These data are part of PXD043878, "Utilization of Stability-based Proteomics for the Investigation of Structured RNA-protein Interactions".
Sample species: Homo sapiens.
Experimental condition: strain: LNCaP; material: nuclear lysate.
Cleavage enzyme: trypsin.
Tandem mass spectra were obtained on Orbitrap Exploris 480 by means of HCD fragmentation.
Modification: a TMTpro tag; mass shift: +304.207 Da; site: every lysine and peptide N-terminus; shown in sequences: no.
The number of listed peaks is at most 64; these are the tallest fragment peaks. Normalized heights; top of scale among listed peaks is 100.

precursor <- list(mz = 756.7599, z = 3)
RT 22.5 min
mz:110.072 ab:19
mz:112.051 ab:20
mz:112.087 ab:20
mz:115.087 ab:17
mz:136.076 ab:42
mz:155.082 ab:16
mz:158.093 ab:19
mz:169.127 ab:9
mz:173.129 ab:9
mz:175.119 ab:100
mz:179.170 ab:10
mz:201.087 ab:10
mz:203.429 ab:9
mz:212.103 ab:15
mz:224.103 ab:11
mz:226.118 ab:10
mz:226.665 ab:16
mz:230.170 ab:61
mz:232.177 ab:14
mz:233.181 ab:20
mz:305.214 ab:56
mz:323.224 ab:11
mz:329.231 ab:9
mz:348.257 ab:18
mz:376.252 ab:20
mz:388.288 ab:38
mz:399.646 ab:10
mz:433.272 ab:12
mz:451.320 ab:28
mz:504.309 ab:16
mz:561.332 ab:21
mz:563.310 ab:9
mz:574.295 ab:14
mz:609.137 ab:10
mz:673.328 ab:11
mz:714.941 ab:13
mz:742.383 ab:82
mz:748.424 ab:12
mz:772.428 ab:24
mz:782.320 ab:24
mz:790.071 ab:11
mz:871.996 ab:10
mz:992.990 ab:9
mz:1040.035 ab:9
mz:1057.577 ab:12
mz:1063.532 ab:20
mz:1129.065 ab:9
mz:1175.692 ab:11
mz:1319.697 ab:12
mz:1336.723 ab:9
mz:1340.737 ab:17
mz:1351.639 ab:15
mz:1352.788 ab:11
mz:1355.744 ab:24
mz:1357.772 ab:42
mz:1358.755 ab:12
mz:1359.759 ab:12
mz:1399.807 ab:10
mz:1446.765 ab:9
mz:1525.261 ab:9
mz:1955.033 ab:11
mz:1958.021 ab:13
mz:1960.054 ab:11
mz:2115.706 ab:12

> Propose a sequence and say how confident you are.
AGAGPGGPPQKPAPSSQR (99%)

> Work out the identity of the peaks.
175.12 is y1 | 574.30 is y5 | 742.38 is y7 | 1399.81 is y10 | 376.25 is b1 | 433.27 is b2 | 504.31 is b3 | 561.33 is b4 | 772.43 is b7 | 158.09 is y1-NH3 | 348.26 is a1 | 212.10 is internal-GPG | 226.12 is internal-AGP | 112.09 is imm(R-NH3) | 305.21 is whole tag